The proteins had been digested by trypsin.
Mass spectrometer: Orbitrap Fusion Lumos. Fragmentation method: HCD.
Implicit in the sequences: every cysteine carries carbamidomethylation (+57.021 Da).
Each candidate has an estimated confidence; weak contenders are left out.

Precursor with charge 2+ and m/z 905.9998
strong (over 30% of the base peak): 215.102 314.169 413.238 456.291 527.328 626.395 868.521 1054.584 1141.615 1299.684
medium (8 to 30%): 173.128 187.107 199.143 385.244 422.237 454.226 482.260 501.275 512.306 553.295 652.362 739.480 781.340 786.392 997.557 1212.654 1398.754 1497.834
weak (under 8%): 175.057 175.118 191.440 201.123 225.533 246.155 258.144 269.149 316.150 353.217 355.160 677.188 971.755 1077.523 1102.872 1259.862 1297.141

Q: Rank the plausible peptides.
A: DVVVVSASGEEIVAPIAR 99%

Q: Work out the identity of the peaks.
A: y4 at 456.291 | b3 at 314.169 | b4 at 413.238 | y5 at 527.328 | y11 at 1141.615 | y13 at 1299.684 | y10 at 1054.584 | y6 at 626.395 | y8 at 868.521 | b2 at 215.102 | y12 at 1212.654 | y14 at 1398.754 | a2 at 187.107 | b5 at 512.306 | y7 at 739.480 | y9 at 997.557 | int. VV at 199.143 | b7-H2O at 652.362 | a4 at 385.244 | y1 at 175.118 | y2 at 246.155 | int. VSA at 258.144 | int. APIA at 353.217

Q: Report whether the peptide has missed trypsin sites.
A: No missed cleavages.

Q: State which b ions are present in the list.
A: b2, b3, b4 and b5.